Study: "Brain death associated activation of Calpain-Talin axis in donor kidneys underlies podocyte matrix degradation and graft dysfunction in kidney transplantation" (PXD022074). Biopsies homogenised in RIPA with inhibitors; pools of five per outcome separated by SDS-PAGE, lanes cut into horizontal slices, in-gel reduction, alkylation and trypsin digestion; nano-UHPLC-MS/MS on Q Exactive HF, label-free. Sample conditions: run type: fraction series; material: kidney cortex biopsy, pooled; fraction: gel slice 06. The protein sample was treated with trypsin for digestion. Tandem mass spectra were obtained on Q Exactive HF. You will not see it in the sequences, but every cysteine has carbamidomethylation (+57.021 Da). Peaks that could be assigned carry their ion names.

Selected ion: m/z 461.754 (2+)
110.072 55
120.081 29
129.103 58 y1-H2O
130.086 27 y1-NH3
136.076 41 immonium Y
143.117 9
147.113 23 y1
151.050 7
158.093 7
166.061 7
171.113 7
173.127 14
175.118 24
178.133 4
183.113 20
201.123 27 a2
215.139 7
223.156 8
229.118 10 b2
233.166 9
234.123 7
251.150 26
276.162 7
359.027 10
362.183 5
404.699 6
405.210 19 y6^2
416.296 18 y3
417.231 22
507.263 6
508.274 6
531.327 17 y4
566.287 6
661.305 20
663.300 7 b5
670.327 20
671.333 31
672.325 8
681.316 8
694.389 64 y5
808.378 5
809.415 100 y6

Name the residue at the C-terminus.
Residue: lysine (K).

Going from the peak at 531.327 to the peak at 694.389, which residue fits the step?
Observed difference: 163.062. Matching residue: tyrosine (Y). Residue mass: 163.063.

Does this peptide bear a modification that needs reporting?
Negative.

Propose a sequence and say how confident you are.
IDYDRIK (95%)

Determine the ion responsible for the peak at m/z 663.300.
The ion b5 accounts for m/z 663.300: the first 5 residues (IDYDR), charge 1+.